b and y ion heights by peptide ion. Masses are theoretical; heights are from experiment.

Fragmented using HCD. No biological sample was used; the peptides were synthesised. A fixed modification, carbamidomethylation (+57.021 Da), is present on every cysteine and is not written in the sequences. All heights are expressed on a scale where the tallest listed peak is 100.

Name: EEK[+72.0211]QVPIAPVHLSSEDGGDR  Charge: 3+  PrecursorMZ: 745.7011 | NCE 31
174.087[3] = y3++
175.119[27] = y1
259.092[4] = b2
404.189[21] = y4
459.209[16] = b3
468.207[1] = y9++
519.216[6] = y5
536.736[7] = y10++
582.319[1] = b10++
586.271[9] = y11++
587.267[8] = b4
634.797[30] = y12++
670.315[39] = y13++
686.336[4] = b5
726.857[4] = y14++
735.290[7] = y7
775.384[100] = y15++
822.322[26] = y8
824.918[11] = y16++
888.947[2] = y17++
935.406[24] = y9
967.509[1] = b8
973.479[1] = b18++
989.005[1] = y18++
1072.465[5] = y10
1171.534[6] = y11
1268.587[21] = y12
1339.624[5] = y13
1452.708[3] = y14
1549.760[4] = y15

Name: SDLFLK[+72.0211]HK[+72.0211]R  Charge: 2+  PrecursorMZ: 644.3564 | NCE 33
175.119[31] = y1
203.066[18] = b2
316.150[58] = b3
356.709[10] = y4++
375.235[23] = y2
413.251[16] = y5++
463.219[19] = b4
486.785[38] = y6++
512.294[71] = y3
543.327[37] = y7++
576.303[6] = b5
600.840[6] = y8++
712.410[90] = y4
776.419[4] = b6
825.494[100] = y5
913.478[5] = b7
972.562[72] = y6
1085.647[10] = y7
1113.594[4] = b8
1200.674[1] = y8

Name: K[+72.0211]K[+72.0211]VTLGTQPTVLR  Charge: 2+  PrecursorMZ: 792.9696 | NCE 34
175.119[18] = y1
288.203[7] = y2
387.271[2] = y3
401.239[62] = b2
500.308[30] = b3
585.372[24] = y5
601.356[7] = b4
713.430[8] = y6
714.440[4] = b5
814.478[10] = y7
871.500[73] = y8
872.509[24] = b7
984.584[37] = y9
1085.631[100] = y10
1184.700[91] = y11
1384.816[9] = y12

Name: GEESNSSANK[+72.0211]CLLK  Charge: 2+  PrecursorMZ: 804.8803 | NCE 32
147.113[63] = y1
187.071[100] = b2
260.197[36] = y2
316.114[22] = b3
373.281[2] = y3
403.146[5] = b4
604.221[6] = b6
691.253[4] = b7
733.428[20] = y5
1005.540[1] = y8
1076.449[37] = b10

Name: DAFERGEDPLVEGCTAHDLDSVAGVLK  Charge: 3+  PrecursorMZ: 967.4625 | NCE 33
147.113[45] = y1
187.071[100] = b2
244.166[37] = y5++
260.197[45] = y2
310.145[18] = b5++
416.287[12] = y4
509.217[9] = b9++
577.314[5] = y11++
615.293[6] = b11++
673.424[6] = y7
743.372[6] = y14++
771.883[6] = y15++
805.348[11] = b7
920.374[71] = b8
991.007[8] = y19++
1000.426[7] = b18++
1016.562[11] = y10
1114.482[9] = b20++
1130.511[22] = b10
1141.552[7] = y22++
1153.621[12] = y11
1157.998[14] = b21++
1224.658[9] = y12
1229.580[15] = b11
1271.561[20] = b24++
1358.622[14] = b12
1542.758[7] = y15
1747.759[11] = b16

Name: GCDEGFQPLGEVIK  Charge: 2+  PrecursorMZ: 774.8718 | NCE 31
147.113[82] = y1
218.059[21] = b2
260.197[23] = y2
333.086[19] = b3
359.265[17] = y3
378.237[2] = y7++
442.266[3] = y8++
462.129[7] = b4
519.150[1] = b5
544.311[3] = y10++
545.329[27] = y5
658.413[4] = y6
666.219[4] = b6
666.346[4] = y12++
755.466[100] = y7
794.277[8] = b7
883.525[6] = y8
1030.593[8] = y9
1087.615[17] = y10
1216.657[4] = y11
1331.684[6] = y12